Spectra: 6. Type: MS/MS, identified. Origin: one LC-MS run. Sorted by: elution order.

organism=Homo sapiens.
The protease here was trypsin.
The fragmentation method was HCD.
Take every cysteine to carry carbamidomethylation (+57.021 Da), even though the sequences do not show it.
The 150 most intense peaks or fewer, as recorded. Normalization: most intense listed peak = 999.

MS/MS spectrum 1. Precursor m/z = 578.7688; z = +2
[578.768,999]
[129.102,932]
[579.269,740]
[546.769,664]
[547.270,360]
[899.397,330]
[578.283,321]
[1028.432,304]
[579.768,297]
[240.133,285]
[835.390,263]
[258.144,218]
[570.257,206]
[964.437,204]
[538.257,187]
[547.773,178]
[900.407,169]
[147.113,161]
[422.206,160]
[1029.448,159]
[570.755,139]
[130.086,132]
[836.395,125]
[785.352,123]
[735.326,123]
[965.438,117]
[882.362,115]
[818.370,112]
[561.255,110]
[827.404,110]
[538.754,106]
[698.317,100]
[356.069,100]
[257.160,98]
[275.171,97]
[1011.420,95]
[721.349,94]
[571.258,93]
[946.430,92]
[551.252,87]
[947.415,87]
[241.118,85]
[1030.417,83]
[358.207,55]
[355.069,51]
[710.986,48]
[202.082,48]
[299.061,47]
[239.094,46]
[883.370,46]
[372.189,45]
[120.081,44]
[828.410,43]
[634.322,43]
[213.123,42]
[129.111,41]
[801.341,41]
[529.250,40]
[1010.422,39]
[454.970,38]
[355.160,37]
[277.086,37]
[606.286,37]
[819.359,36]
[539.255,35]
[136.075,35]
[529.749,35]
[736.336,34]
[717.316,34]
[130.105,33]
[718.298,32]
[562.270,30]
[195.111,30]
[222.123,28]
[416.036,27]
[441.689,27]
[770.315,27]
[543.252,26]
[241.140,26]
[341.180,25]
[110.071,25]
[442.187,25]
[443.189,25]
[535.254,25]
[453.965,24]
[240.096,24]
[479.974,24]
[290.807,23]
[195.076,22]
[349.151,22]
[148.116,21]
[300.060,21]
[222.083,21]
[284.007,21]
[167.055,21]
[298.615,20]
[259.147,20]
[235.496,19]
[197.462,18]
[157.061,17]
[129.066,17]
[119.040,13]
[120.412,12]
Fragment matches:
| m/z | ion |
|---|---|
| 147.113 | y1 |
| 275.171 | y2 |
| 422.206 | y3 |
| 551.252 | y4 |
| 698.317 | y5 |
| 785.352 | y6 |
| 899.397 | y7 |
| 1028.432 | y8 |
| 258.144 | b2 |
| 372.189 | b3 |
| 606.286 | b5 |
| 735.326 | b6 |
| 882.362 | b7 |
| 441.689 | b7++ |
| 1010.422 | b8 |
| 129.102 | y1-H2O |
| 130.086 | y1-NH3 |
| 257.160 | y2-H2O |
| 358.207 | y3-CH4SO |
| 634.322 | y5-CH4SO |
| 721.349 | y6-CH4SO |
| 835.390 | y7-CH4SO |
| 964.437 | y8-CH4SO |
| 1011.420 | y8-NH3 |
| 240.133 | b2-H2O |
| 241.118 | b2-NH3 |
| 355.160 | b3-NH3 |
| 717.316 | b6-H2O |
| 718.298 | b6-NH3 |
| 818.370 | b7-CH4SO |
| 946.430 | b8-CH4SO |
| 546.769 | prec-CH4SO++ |
| 570.257 | prec-NH3++ |
| 578.768 | prec++ |
| 349.151 | int NSF |
| 120.081 | immonium F |
| 130.105 | y1-H2O isotope |
| 148.116 | y1 isotope |
| 259.147 | b2 isotope |
| 442.187 | b7++ isotope |
| 547.270 | prec-CH4SO++ isotope |
| 547.773 | prec-CH4SO++ 2nd isotope |
| 570.755 | prec-NH3++ isotope |
| 571.258 | prec-NH3++ 2nd isotope |
| 579.269 | prec++ isotope |
| 579.768 | prec++ 2nd isotope |
| 736.336 | b6 isotope |
| 836.395 | y7-CH4SO isotope |
| 883.370 | b7 isotope |
| 900.407 | y7 isotope |
| 965.438 | y8-CH4SO isotope |
Shortlist:
  KENSFEM(ox)QK: almost certain

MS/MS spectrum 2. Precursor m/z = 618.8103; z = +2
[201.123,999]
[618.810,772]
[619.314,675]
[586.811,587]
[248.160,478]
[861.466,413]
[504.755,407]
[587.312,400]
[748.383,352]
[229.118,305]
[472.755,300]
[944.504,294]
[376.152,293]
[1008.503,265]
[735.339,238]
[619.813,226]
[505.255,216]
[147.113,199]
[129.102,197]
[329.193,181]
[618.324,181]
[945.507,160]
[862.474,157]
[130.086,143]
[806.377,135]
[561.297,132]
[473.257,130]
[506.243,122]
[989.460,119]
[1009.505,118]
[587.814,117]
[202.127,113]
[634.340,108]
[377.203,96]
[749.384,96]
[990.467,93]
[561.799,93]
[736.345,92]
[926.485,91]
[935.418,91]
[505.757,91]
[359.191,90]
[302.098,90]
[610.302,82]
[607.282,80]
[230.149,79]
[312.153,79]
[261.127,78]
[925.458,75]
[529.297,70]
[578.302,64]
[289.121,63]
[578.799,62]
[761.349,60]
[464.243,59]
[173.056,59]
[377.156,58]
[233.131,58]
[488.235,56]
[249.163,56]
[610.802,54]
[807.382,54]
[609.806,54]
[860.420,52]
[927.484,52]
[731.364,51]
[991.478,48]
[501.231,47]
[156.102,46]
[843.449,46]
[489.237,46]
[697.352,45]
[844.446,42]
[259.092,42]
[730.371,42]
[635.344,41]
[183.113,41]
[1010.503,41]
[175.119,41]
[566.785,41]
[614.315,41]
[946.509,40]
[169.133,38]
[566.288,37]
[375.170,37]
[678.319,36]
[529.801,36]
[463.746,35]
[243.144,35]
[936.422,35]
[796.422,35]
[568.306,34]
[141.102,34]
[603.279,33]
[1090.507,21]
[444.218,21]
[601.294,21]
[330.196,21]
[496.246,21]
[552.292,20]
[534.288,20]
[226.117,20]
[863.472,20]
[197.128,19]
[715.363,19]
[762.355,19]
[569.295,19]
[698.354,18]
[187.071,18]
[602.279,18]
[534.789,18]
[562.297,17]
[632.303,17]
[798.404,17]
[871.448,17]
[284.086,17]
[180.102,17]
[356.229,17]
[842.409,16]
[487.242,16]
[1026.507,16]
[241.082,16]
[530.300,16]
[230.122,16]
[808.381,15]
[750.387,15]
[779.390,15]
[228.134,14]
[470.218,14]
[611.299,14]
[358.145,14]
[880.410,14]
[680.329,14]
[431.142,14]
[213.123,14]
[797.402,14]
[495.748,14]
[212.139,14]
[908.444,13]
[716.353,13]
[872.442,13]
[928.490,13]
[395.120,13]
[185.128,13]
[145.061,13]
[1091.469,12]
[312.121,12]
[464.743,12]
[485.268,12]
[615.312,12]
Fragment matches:
| m/z | ion |
|---|---|
| 147.113 | y1 |
| 248.160 | y2 |
| 377.203 | y3 |
| 506.243 | y4 |
| 634.340 | y5 |
| 748.383 | y6 |
| 861.466 | y7 |
| 1008.503 | y8 |
| 504.755 | y8++ |
| 561.297 | y9++ |
| 229.118 | b2 |
| 376.152 | b3 |
| 603.279 | b5 |
| 860.420 | b7 |
| 989.460 | b8 |
| 1090.507 | b9 |
| 129.102 | y1-H2O |
| 130.086 | y1-NH3 |
| 230.149 | y2-H2O |
| 359.191 | y3-H2O |
| 488.235 | y4-H2O |
| 730.371 | y6-H2O |
| 843.449 | y7-H2O |
| 944.504 | y8-CH4SO |
| 472.755 | y8-CH4SO++ |
| 495.748 | y8-H2O++ |
| 496.246 | y8-NH3++ |
| 529.297 | y9-CH4SO++ |
| 552.292 | y9-H2O++ |
| 312.153 | b3-CH4SO |
| 358.145 | b3-H2O |
| 796.422 | b7-CH4SO |
| 842.409 | b7-H2O |
| 925.458 | b8-CH4SO |
| 1026.507 | b9-CH4SO |
| 201.123 | a2 |
| 586.811 | prec-CH4SO++ |
| 609.806 | prec-H2O++ |
| 610.302 | prec-NH3++ |
| 618.810 | prec++ |
| 228.134 | int LN |
| 233.131 | int IM(ox)-CO |
| 241.082 | int EE-H2O |
| 243.144 | int NK |
| 259.092 | int EE |
| 261.127 | int IM(ox) |
| 356.229 | int LNK |
| 375.170 | int M(ox)LN |
| 485.268 | int LNKE |
| 501.231 | int NKEE |
| 202.127 | a2 isotope |
| 230.122 | b2 isotope |
| 249.163 | y2 isotope |
| 377.156 | b3 isotope |
| 473.257 | y8-CH4SO++ isotope |
| 505.255 | y8++ isotope |
| 505.757 | y8++ 2nd isotope |
| 529.801 | y9-CH4SO++ isotope |
| 530.300 | y9-CH4SO++ 2nd isotope |
| 561.799 | y9++ isotope |
| 562.297 | y9++ 2nd isotope |
| 587.312 | prec-CH4SO++ isotope |
| 587.814 | prec-CH4SO++ 2nd isotope |
| 610.802 | prec-NH3++ isotope |
| 611.299 | prec-NH3++ 2nd isotope |
| 619.314 | prec++ isotope |
| 619.813 | prec++ 2nd isotope |
| 635.344 | y5 isotope |
| 749.384 | y6 isotope |
| 750.387 | y6 2nd isotope |
| 844.446 | y7-H2O isotope |
| 862.474 | y7 isotope |
| 863.472 | y7 2nd isotope |
| 945.507 | y8-CH4SO isotope |
| 946.509 | y8-CH4SO 2nd isotope |
| 990.467 | b8 isotope |
| 991.478 | b8 2nd isotope |
| 1009.505 | y8 isotope |
| 1010.503 | y8 2nd isotope |
Shortlist:
  DIM(ox)LNKEETK: almost certain

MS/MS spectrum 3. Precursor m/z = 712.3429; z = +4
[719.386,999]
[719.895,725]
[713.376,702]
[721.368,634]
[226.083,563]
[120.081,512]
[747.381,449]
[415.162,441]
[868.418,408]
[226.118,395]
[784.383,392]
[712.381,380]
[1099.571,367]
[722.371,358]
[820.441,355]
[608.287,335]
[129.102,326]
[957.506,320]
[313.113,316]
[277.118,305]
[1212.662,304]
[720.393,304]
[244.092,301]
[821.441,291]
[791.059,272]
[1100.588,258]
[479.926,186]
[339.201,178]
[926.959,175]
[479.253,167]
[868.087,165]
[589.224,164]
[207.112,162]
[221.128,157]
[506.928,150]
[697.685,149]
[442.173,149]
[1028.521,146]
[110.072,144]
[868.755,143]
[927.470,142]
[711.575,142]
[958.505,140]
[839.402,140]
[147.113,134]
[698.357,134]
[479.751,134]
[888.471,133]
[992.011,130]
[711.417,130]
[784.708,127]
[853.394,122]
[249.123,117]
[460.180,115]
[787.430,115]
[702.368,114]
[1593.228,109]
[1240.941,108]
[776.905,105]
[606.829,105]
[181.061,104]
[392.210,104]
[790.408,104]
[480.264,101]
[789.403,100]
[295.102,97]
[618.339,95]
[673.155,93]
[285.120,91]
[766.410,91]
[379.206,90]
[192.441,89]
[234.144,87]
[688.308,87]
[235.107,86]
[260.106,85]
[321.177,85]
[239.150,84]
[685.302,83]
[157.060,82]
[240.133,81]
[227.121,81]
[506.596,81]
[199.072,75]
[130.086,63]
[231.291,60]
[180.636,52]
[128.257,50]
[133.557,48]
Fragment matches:
| m/z | ion |
|---|---|
| 147.113 | y1 |
| 234.144 | y2 |
| 321.177 | y3 |
| 392.210 | y4 |
| 608.287 | y6 |
| 721.368 | y7 |
| 820.441 | y8 |
| 957.506 | y9 |
| 479.253 | y9++ |
| 1099.571 | y11 |
| 1212.662 | y12 |
| 606.829 | y12++ |
| 719.386 | y14++ |
| 479.926 | y14+++ |
| 868.087 | y24+++ |
| 244.092 | b2 |
| 129.102 | y1-H2O |
| 130.086 | y1-NH3 |
| 226.083 | b2-H2O |
| 313.113 | b3-H2O |
| 460.180 | b4-H2O |
| 589.224 | b5-H2O |
| 207.112 | int SF-CO |
| 226.118 | int PQ |
| 235.107 | int SF |
| 249.123 | int FE-CO |
| 260.106 | int MQ |
| 277.118 | int FE |
| 339.201 | int PQI |
| 379.206 | int AAHV |
| 110.072 | immonium H |
| 120.081 | immonium F |
| 227.121 | int PQ isotope |
| 479.751 | y9++ isotope |
| 480.264 | y14+++ isotope |
| 722.371 | y7 isotope |
| 821.441 | y8 isotope |
| 868.418 | y24+++ isotope |
| 868.755 | y24+++ 2nd isotope |
| 958.505 | y9 isotope |
Shortlist:
  ENSFEMQKGDQNPQIAAHVISEASSK isolated at M+1: highly likely

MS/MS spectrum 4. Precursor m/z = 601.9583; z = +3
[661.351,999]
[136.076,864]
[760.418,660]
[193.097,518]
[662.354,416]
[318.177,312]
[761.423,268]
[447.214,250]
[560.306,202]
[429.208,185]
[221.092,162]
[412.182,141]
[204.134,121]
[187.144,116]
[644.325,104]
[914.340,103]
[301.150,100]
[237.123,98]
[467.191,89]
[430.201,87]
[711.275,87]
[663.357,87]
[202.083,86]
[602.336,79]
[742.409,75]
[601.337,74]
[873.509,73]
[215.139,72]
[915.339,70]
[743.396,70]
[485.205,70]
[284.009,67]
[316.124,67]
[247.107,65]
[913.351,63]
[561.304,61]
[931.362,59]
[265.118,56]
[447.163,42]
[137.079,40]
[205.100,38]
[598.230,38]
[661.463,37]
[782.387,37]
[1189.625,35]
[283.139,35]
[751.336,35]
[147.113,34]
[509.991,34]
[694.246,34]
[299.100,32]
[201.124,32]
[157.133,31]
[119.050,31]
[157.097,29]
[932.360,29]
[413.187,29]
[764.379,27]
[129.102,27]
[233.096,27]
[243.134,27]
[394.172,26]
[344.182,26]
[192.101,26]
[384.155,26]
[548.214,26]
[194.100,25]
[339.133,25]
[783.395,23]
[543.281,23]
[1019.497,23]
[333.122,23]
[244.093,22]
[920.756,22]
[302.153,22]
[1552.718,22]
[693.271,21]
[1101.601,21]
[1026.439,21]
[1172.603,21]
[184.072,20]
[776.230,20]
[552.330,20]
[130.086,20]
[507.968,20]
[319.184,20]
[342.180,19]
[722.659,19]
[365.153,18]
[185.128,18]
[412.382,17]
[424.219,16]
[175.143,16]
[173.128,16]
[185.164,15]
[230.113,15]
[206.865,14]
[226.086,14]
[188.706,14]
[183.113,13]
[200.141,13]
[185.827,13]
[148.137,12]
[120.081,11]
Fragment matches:
| m/z | ion |
|---|---|
| 147.113 | y1 |
| 204.134 | y2 |
| 318.177 | y3 |
| 447.214 | y4 |
| 560.306 | y5 |
| 661.351 | y6 |
| 760.418 | y7 |
| 873.509 | y8 |
| 1101.601 | y10 |
| 221.092 | b2 |
| 384.155 | b3 |
| 485.205 | b4 |
| 931.362 | b8 |
| 129.102 | y1-H2O |
| 130.086 | y1-NH3 |
| 301.150 | y3-NH3 |
| 429.208 | y4-H2O |
| 430.201 | y4-NH3 |
| 543.281 | y5-NH3 |
| 644.325 | y6-NH3 |
| 742.409 | y7-H2O |
| 743.396 | y7-NH3 |
| 467.191 | b4-H2O |
| 598.230 | b5-H2O |
| 913.351 | b8-H2O |
| 914.340 | b8-NH3 |
| 1026.439 | b9-H2O |
| 193.097 | a2 |
| 173.128 | int VT-CO |
| 183.113 | int VT-H2O |
| 184.072 | int SN-H2O |
| 187.144 | int TL-CO |
| 201.124 | int VT |
| 202.083 | int SN |
| 205.100 | int TM-CO |
| 215.139 | int TL |
| 233.096 | int TM |
| 237.123 | int YT-CO |
| 243.134 | int LE |
| 244.093 | int EN |
| 247.107 | int YT-H2O |
| 265.118 | int YT |
| 316.124 | int SNN |
| 333.122 | int MSN |
| 342.180 | int NNL |
| 344.182 | int TLE |
| 447.163 | int MSNN |
| 136.076 | immonium Y |
| 137.079 | immonium Y isotope |
| 194.100 | a2 isotope |
| 302.153 | y3-NH3 isotope |
| 662.354 | y6 isotope |
| 663.357 | y6 2nd isotope |
| 761.423 | y7 isotope |
| 915.339 | b8-NH3 isotope |
| 932.360 | b8 isotope |
Shortlist:
  GYYTMSNNLVTLENGK: almost certain

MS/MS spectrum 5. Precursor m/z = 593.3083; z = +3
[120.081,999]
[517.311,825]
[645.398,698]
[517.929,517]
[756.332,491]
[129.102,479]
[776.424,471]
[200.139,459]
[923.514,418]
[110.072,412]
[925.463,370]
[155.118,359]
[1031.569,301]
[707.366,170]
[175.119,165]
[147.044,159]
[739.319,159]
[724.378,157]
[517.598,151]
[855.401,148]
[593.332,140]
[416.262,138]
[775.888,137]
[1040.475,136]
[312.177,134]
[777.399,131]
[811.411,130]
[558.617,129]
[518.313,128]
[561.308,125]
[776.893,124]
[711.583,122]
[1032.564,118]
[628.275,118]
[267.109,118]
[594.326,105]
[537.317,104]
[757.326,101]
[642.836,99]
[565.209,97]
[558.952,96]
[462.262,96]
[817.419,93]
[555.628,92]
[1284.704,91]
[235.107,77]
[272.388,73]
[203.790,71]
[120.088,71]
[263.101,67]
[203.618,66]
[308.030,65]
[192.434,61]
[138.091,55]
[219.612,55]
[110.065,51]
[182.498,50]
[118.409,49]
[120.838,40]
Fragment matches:
| m/z | ion |
|---|---|
| 175.119 | y1 |
| 416.262 | y3 |
| 517.311 | y4 |
| 645.398 | y5 |
| 923.514 | y7 |
| 462.262 | y7++ |
| 707.366 | y11++ |
| 775.888 | y12++ |
| 517.598 | y12+++ |
| 756.332 | b6 |
| 855.401 | b7 |
| 200.139 | a2 |
| 235.107 | int DF-CO |
| 263.101 | int DF |
| 267.109 | int HE |
| 110.072 | immonium H |
| 120.081 | immonium F |
| 518.313 | y4 isotope |
Shortlist:
  NLHEDFVFMKTIQR: almost certain

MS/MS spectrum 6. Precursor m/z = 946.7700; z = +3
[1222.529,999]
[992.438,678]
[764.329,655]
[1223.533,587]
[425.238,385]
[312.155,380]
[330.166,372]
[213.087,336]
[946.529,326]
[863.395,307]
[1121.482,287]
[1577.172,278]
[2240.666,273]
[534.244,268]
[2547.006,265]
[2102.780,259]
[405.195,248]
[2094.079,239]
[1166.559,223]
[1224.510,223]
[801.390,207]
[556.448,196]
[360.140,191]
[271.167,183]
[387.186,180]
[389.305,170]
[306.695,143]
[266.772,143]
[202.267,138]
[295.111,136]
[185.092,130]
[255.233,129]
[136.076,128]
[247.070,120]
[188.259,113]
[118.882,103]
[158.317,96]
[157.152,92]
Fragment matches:
| m/z | ion |
|---|---|
| 405.195 | y3 |
| 534.244 | y4 |
| 764.329 | y6 |
| 863.395 | y7 |
| 992.438 | y8 |
| 1121.482 | y9 |
| 1222.529 | y10 |
| 330.166 | b3 |
| 387.186 | y3-H2O |
| 213.087 | b2-H2O |
| 312.155 | b3-H2O |
| 425.238 | b4-H2O |
| 360.140 | int TEE |
| 1223.533 | y10 isotope |
Shortlist:
  ETVIVEEQTEETQVTEEVTEEEEK isolated at M+1: highly likely